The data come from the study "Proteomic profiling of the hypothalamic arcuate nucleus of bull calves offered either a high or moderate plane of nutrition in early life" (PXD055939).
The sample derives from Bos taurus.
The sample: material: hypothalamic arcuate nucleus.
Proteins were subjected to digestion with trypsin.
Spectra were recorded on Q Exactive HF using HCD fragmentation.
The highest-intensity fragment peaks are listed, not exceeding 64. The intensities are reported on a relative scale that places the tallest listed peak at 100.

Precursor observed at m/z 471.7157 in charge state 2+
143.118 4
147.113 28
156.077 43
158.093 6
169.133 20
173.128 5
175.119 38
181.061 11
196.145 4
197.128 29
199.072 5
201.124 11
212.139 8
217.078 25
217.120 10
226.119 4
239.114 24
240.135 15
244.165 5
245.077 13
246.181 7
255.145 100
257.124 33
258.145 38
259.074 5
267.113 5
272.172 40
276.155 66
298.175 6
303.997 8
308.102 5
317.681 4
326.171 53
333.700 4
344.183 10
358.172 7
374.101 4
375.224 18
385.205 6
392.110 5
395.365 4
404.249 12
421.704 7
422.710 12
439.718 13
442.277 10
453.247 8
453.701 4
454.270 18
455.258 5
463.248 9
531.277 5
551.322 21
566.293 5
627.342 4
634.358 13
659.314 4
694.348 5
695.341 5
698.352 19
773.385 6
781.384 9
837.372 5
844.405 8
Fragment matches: 147.113: y1, 217.078: a2, 245.077: b2, 246.181: y2, 374.101: b3-H2O, 392.110: b3, 404.249: y4, 439.718: p-CH4SO(2+), 551.322: y5, 634.358: y6-CH4SO, 698.352: y6
Call: DEM[Oxidation]FGTVK (prob. 0.90)
PTMs: oxidation on M3
Monoisotopic mass: 941.4164 Da
Explained intensity: 17%
Bond coverage: 5 of 7
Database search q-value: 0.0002
Neutral mass: 941.417 Da
Order not fixed by the main ion series: D1-E2, G5-T6